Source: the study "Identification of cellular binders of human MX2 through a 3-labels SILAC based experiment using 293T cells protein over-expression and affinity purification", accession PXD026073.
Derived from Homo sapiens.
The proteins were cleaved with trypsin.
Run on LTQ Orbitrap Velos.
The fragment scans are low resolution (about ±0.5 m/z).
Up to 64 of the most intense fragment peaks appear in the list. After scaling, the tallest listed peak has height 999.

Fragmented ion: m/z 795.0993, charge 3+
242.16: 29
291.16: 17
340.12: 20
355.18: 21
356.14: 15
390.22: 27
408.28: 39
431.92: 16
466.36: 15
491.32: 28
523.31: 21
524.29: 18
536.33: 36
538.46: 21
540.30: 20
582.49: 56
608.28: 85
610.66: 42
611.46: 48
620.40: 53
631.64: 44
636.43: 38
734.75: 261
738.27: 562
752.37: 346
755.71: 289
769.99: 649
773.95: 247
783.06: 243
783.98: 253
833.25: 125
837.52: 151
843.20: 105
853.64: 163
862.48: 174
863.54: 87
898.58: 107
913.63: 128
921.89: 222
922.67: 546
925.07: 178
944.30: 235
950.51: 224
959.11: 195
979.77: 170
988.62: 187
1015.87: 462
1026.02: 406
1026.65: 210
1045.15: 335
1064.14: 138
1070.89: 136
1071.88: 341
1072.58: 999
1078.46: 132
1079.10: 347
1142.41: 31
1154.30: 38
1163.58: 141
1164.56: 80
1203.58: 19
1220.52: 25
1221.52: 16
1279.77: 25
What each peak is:
b14-H2O++	752.37
y18++	1045.15
y17++	988.62
y7+	862.48
y10+	1163.58
y7+ iso1	863.54
y10+ iso1	1164.56
y10++	582.49
y5+	620.40
b4+	408.28
b5+	536.33
y4+	491.32
b11+	1220.52
y2+	291.16
b11+ iso1	1221.52
Best hit: ASK[Label:13C(6)15N(2)]LQNELDNVSTLLEEAEK[Label:13C(6)15N(2)]K[Label:13C(6)15N(2)]
Conf.: 0.99
Elemental formula: C82[13C]18H171N21[15N]6O38 | Matched intensity: 16% | Bond coverage: 8 of 20 | Source protein: Myosin-10 (MYH10, P35580) | Residues: 1282-1302 | Taxon: Homo sapiens | Neutral mass: 2382.276 Da | Order taken from the database: A1-K3, N6-V11, S12-L14, L15-E16, A18-E19